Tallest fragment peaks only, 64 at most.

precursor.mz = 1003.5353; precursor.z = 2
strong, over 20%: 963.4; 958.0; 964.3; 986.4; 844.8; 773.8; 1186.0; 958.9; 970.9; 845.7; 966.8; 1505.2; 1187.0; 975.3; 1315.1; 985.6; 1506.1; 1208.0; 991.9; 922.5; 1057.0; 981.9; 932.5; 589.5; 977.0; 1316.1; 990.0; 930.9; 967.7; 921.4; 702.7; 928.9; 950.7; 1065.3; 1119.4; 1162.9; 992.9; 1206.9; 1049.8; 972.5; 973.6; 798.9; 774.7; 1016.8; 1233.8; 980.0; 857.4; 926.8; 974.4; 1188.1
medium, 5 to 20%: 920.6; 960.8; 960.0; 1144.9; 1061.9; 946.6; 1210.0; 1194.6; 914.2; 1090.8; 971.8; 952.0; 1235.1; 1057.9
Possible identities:
#1 FPSGLW[+3.9949]EEVLAALSVVER	high, 90%
Mods: oxidation to kynurenine on W6
Calculated monoisotopic mass: 2005.0520 Da
Error: +2.0 ppm
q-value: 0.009
Ions assigned: y5 589.5, y6 702.7, y7 773.8, y8 844.8, y9 958.0, y10 1057.0, y11 1186.0, y12 1315.1, y13 1505.2, b8 950.7, b9 1049.8, b10 1162.9, b11 1233.8, b10-H2O 1144.9, y7 isotope 774.7, y9 isotope 958.9, y10 isotope 1057.9, y11 isotope 1187.0, y12 isotope 1316.1, y13 isotope 1506.1

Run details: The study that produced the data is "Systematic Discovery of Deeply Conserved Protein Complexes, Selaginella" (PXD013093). The sample derives from Selaginella moellendorffii. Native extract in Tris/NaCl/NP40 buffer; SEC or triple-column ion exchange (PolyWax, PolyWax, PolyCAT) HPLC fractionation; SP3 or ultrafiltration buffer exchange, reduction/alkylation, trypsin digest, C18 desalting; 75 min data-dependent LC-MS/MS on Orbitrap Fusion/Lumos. Sample conditions: run type: fraction series; material: green tissue; extract: native protein extract, size exclusion chromatography; fraction: SEC fraction 23. enzyme=trypsin. Run on Orbitrap Fusion Lumos. MS2 resolution: low (0.5 m/z tolerance).